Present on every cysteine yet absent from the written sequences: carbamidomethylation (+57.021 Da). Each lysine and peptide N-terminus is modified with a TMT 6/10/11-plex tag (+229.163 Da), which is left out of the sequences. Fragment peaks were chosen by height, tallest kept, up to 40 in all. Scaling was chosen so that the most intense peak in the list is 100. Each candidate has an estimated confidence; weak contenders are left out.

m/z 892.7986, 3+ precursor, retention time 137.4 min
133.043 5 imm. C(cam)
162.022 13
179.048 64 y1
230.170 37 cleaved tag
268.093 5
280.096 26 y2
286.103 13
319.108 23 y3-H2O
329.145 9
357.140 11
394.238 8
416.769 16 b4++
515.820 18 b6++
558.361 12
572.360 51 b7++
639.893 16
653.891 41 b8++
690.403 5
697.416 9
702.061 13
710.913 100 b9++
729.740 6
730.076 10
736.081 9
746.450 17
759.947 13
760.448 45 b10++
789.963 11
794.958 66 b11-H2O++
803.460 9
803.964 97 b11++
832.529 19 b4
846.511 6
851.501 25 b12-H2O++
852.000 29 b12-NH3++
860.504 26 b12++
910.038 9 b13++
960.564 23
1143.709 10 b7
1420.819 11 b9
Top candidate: STGKPTLYNVSLVM[Oxidation]SDTAGTC
Probability: 90%
Modified residues: oxidation on M14
Error: +7.0 ppm
Bond coverage: 11 of 20
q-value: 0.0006
Protein: Immunoglobulin mu heavy chain (P0DOX6)
Protein's organism: Homo sapiens
Measured neutral mass: 2675.374 Da
Residues the ladder does not order: S1-K4, P5-T6, M14-G19

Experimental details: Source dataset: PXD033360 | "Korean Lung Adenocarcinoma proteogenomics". Species: Homo sapiens. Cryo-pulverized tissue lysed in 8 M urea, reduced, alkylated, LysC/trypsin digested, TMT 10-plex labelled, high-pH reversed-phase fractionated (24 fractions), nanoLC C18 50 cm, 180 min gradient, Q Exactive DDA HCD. Experimental condition: material: lung tissue; clinical group: never-smoker lung adenocarcinoma without EGFR or ALK alteration; extract: tryptic peptides, high-pH reversed-phase fraction, global proteome; fraction: 16. The digest was prepared with trypsin. Peptides were fragmented with HCD and the spectra were recorded on Q Exactive.